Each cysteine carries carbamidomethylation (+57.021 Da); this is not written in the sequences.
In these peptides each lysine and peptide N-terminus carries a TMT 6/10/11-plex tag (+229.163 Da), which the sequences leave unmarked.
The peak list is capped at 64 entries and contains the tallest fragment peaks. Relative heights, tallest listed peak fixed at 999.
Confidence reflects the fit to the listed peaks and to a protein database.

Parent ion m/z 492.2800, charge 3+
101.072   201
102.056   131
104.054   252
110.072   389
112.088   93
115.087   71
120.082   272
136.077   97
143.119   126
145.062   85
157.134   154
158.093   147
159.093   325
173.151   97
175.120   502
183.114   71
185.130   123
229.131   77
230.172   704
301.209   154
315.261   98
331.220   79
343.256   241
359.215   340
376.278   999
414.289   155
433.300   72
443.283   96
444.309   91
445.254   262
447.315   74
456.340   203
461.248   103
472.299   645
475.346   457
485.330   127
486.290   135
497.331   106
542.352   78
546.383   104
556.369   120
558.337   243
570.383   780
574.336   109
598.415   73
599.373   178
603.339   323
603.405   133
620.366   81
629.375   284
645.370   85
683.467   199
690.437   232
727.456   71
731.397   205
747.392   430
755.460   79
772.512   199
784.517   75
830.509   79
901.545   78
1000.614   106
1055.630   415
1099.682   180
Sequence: EIM(ox)QVALAQAR
Conf.: 99%
Runners-up: -
Chemical formula: C60[13C]4H112N17[15N]O19S
Bond coverage: 7 of 10
From protein: Polyribonucleotide nucleotidyltransferase (pnp, Q0KCT4)
Protein's organism: Cupriavidus necator
Residues the ladder does not order: M3-Q4, A8-A10
Matched peaks: immonium Q 101.072 | immonium E 102.056 | immonium M 104.054 | immonium R-NH3 112.088 | y1-NH3 158.093 | y1 175.120 | y2-NH3 229.131 | whole tag 230.172 | a1 331.220 | b1 359.215 | a2 444.309 | y4 445.254 | b2 472.299 | y5 558.337 | y6 629.375 | b4 747.392

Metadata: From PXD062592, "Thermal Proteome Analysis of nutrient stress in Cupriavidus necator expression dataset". Sampled organism(s): Cupriavidus necator H16. The digesting enzyme was trypsin. The measurements were made on Q Exactive. These are deconvoluted peaks, so an ion of higher charge, the precursor included, can appear at its 1+ m/z.